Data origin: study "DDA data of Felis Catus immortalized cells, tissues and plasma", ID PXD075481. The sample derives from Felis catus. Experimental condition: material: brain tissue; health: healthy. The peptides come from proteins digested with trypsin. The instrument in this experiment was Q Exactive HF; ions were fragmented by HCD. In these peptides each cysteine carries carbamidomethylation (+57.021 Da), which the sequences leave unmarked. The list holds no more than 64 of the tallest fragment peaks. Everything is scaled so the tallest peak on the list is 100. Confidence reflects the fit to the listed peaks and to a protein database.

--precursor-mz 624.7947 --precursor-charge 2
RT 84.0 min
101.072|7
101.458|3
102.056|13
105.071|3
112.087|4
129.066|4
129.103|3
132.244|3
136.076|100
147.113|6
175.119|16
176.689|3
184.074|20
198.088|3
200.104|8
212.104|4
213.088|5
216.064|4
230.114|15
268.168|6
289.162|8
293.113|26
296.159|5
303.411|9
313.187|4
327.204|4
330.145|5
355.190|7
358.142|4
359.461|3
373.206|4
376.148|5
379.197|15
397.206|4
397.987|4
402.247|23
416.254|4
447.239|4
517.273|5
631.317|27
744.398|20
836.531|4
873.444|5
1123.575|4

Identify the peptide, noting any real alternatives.
1. (pyro)-QTYELNDLNR - 0.99

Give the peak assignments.
101.072 (immonium Q); 102.056 (immonium E); 112.087 (immonium R-NH3); 136.076 (immonium Y); 175.119 (y1); 213.088 (b2); 289.162 (y2); 293.113 (int(YE)); 358.142 (b3-H2O); 376.148 (b3); 402.247 (y3); 517.273 (y4); 631.317 (y5); 744.398 (y6); 873.444 (y7)

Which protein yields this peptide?
Phospholipid phosphatase-related protein type 4 (LPPR4, B3GAJ3), residues 659 to 668; it is shared, with other genes numbering 1.

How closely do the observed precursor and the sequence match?
From the calculated m/z, 624.7964, an error of -2.7 ppm follows.

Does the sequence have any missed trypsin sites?
Zero.

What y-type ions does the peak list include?
y1, y2, y3, y4, y5, y6 and y7.